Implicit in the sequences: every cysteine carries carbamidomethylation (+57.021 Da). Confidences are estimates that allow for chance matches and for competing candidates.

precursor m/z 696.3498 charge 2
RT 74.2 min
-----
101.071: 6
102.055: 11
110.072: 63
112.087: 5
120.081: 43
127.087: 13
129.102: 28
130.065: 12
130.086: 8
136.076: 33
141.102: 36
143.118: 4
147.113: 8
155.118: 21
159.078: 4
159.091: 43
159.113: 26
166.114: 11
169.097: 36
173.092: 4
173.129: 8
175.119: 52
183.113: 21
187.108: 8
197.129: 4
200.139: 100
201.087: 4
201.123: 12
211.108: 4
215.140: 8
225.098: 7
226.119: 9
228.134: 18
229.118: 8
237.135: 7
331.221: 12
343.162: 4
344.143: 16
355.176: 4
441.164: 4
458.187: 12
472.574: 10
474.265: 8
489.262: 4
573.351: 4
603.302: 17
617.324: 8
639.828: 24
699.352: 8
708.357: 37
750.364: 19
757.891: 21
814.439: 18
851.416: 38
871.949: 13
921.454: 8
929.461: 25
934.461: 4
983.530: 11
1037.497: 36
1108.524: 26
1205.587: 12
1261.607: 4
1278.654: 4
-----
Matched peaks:
- y(1), 175.119
- y(3), 489.262
- y(4), 603.302
- y(5), 750.364
- y(6), 851.416
- y(7), 1037.497
- y(8), 1108.524
- y(9), 1205.587
- b(2), 187.108
- b(2)-H2O, 169.097
- a(2), 159.113
- internal PAW, 355.176
- immonium Q, 101.071
- immonium R-NH3, 112.087
- immonium F, 120.081
- immonium W, 159.091
Ranked matches:
- SVPAWTFNWQR (99%)
Modifications: none; Calculated monoisotopic mass: 1390.6782 Da; Matched intensity: 34%; Backbone bonds with an ion: 8 of 10; Order not shown by the fragments: S1-V2, W9-Q10
Probably co-isolated: NIDDIVHSMTSVAEIERR (3+), giving b(2) 228.134, y(2) 331.221, b(3) 343.162, b(4) 458.187, y(4) 573.351, y(11) 1278.654

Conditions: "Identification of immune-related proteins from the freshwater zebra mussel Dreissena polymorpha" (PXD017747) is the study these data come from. Sample source (organism): Dreissena polymorpha. The digest was prepared with trypsin. Analysis was carried out on Q Exactive HF.